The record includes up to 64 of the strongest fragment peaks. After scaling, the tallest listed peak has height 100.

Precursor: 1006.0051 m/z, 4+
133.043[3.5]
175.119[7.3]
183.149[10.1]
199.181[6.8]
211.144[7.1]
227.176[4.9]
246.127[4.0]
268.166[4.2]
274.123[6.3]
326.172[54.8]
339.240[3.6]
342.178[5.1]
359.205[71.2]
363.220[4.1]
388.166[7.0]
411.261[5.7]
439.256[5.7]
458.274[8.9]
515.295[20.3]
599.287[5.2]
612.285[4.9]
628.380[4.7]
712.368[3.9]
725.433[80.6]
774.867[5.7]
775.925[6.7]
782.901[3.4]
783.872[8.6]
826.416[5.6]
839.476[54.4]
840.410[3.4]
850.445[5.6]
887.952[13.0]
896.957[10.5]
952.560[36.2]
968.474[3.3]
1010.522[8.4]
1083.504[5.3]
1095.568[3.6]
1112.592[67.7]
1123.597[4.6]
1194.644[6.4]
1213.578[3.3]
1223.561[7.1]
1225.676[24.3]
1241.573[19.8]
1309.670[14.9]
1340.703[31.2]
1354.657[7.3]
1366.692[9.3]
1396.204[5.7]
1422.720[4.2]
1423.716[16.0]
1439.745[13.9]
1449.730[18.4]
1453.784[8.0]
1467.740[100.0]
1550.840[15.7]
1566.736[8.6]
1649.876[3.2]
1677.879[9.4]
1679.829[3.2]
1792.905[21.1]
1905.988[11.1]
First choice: no reliable match
Observed mass: 4019.991 Da

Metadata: The sample is from Borreliella burgdorferi. Conditions of this sample: run type: fraction series; strain: B31-5A4; extract: total proteome, high pH reversed-phase fractionation; fraction: fraction 6.